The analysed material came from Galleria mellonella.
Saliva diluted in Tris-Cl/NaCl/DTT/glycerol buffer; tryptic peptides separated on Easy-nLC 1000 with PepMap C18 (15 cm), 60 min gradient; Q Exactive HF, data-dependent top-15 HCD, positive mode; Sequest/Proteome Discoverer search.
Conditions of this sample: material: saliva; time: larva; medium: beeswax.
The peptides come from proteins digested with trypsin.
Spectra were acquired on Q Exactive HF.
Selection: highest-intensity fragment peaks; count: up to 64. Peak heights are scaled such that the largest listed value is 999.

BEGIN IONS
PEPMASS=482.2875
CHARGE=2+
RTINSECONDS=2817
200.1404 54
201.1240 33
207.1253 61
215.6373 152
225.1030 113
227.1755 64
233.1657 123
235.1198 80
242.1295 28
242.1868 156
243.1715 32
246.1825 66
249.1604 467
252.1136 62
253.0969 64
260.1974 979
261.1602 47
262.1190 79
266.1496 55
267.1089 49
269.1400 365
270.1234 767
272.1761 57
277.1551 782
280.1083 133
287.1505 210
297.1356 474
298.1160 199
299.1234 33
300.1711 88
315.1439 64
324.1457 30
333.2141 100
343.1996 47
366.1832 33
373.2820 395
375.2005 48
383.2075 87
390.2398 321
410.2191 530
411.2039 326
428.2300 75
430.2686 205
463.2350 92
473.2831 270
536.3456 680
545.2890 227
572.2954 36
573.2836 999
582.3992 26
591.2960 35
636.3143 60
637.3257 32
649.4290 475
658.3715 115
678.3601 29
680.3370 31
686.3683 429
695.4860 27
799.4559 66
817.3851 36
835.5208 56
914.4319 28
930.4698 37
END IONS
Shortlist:
#1 QWLYILK - firm, 99%
PTMs: none | Formula: C49H74N10O10 | Theoretical neutral mass: 962.5589 Da | Error: +1.6 ppm | Intensity explained: 69% | Bond coverage: 4 of 6 | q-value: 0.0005 | Source protein: procollagen-lysine 5-dioxygenase (LOC113519166, A0A6J1WVJ2) | Residues: 613-619 | Organism: Galleria mellonella | Measured neutral mass: 962.560 Da | Order not shown by the fragments: Q1-W2, L6-K7
Fragment assignments: 227.1755: internal-IL, 242.1868: y2-H2O, 243.1715: y2-NH3, 249.1604: internal-LY-CO, 260.1974: y2, 272.1761: internal-WL-CO, 277.1551: internal-LY, 287.1505: a2, 297.1356: b2-H2O, 298.1160: b2-NH3, 300.1711: internal-WL, 315.1439: b2, 373.2820: y3, 390.2398: internal-LYI, 410.2191: b3-H2O, 411.2039: b3-NH3, 428.2300: b3, 463.2350: internal-WLY, 473.2831: precursor-H2O^2, 536.3456: y4, 573.2836: b4-H2O, 591.2960: b4, 649.4290: y5, 686.3683: b5-H2O, 799.4559: b6-H2O